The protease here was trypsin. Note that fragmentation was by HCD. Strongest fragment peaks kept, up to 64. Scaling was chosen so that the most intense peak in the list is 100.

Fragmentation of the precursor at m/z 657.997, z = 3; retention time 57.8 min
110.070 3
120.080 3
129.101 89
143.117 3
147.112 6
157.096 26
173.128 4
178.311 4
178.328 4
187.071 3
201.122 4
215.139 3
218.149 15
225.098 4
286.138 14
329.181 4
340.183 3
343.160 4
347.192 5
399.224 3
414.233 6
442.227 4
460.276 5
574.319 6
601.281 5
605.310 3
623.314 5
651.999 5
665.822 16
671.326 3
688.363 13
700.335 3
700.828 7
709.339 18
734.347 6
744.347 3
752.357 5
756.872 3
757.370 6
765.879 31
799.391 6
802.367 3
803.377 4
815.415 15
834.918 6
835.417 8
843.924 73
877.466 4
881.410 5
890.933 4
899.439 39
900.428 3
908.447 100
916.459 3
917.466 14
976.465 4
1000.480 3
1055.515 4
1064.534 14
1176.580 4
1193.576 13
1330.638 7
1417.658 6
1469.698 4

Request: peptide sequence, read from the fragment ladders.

Taking the precursor at m/z 657.997 with its charge of 3+, we get a neutral mass of 1970.969 Da.

Series: y; read from: C-terminus; start: water plus a proton (19.018):
y1 147.112: +128.094 = K
y2 218.149: +71.037 = A
y3 347.192: +129.043 = E
y4 460.276: +113.084 = L/I
y5 574.319: +114.043 = N
y6 688.363: +114.044 = N
y8 917.466: +229.103 = possibly Q + T
y9 1064.534: +147.068 = F
y10 1193.576: +129.042 = a mass that would fit E
y11 1330.638: +137.062 = H
y12 1417.658: +87.020 = S
End of the y ladder to MH+: 554.32 = a gap that this step does not resolve

Take a proton (1.007) as the start and read the b series from the N-terminus:
b 157.096: +156.089 = possibly R, or G + V
b 286.138: +129.042 = E
b 343.160: +57.022 = G
b 442.227: +99.067 = V
b 908.447: +466.220 = a gap that this step does not resolve
b 1055.515: +147.068 = F

Between the cleavages of b 442.227 and y 1417.658, by the precursor mass: 113.10 = L/I

Together the steps give <gap 156.089>EGVLSH<gap 129.042>F<gap 229.103>NNLEAK, with each open stretch written as its mass. I and L are not distinguished.

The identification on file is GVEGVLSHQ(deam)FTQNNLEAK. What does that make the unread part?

156.089: GV, 156.090 by calculation
129.042: Q(deam), 129.043 by calculation
229.103: TQ, 229.106 by calculation
Peptide mass: 1970.970 Da (calculated).

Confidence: high
Interpreted peaks: 147.112 is y1; 218.149 is y2; 347.192 is y3; 460.276 is y4; 574.319 is y5; 688.363 is y6; 917.466 is y8; 1064.534 is y9; 1193.576 is y10; 1330.638 is y11; 665.822 is y11^2; 1417.658 is y12; 709.339 is y12^2; 765.879 is y13^2; 815.415 is y14^2; 843.924 is y15^2; 157.096 is b2; 286.138 is b3; 343.160 is b4; 442.227 is b5; 908.447 is b9; 1055.515 is b10; 201.122 is y2-17; 329.181 is y3-18; 799.391 is y7-17; 700.335 is y12-18^2; 700.828 is y12-17^2; 757.370 is y13-17^2; 834.918 is y15-18^2; 835.417 is y15-17^2; 899.439 is y16-18^2; 129.101 is a2; 414.233 is a5; 651.999 is precursor-18^3; 187.071 is internal EG; 225.098 is internal SH; 399.224 is internal EGVL; 110.070 is imm. H; 120.080 is imm. F